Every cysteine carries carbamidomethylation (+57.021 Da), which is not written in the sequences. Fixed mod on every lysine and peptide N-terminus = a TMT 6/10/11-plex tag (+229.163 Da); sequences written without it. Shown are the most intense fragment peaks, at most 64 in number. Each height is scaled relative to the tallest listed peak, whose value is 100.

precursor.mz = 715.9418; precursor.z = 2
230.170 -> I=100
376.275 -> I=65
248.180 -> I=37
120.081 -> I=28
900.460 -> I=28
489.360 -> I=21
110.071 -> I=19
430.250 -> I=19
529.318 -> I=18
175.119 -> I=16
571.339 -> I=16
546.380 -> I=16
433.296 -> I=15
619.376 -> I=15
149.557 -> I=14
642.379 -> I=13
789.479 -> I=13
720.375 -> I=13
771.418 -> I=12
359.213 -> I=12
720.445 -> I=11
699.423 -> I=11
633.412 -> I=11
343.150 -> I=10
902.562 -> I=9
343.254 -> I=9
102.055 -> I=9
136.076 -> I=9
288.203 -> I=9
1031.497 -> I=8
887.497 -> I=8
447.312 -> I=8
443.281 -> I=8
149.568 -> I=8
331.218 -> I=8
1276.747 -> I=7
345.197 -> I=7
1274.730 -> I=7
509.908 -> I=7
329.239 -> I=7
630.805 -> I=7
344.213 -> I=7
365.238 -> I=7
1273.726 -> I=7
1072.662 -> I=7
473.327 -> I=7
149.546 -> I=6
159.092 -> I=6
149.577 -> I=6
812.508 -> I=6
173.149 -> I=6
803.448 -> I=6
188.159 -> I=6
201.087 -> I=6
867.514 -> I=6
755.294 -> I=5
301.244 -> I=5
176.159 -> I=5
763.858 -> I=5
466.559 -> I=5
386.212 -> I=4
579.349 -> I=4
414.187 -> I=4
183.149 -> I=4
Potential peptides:
#1 EAVLGLWGK [confident, 99%]
Calculated mass: 1429.8699 Da
Error: -0.6 ppm
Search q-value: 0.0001
Measured neutral mass: 1429.869 Da
Order not shown by the fragments: none
Annotated peaks:
376.275  y1 +K
433.296  y2 +G
619.376  y3 +W
789.479  y5 +GL
902.562  y6 +L
1072.662  y8 +AV
359.213  b1 +E
430.250  b2 +A
529.318  b3 +V
699.423  b5 +LG
812.508  b6 +L
331.218  a1
102.055  E immonium
159.092  W immonium
230.170  cleaved tag
Further peaks fit a co-eluting peptide: NVQAEEM(ox)VEFSSGLK/3 at m/z 714.71, with b2 443.281, y2 489.360, y3 546.380, b3 571.339, y4 633.412, b4 642.379, y5 720.445, b5 771.418, y6 867.514, b6 900.460

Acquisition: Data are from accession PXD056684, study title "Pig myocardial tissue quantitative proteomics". The sample under study is from Sus scrofa domesticus. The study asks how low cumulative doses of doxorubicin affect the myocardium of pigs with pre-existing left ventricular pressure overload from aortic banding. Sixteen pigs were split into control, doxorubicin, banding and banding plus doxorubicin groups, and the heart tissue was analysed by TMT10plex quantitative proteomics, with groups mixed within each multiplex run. Conditions of this sample: strain: Large White; material: myocardial tissue. Peptides were produced with trypsin as the protease. Data were collected with HCD fragmentation on Orbitrap Fusion.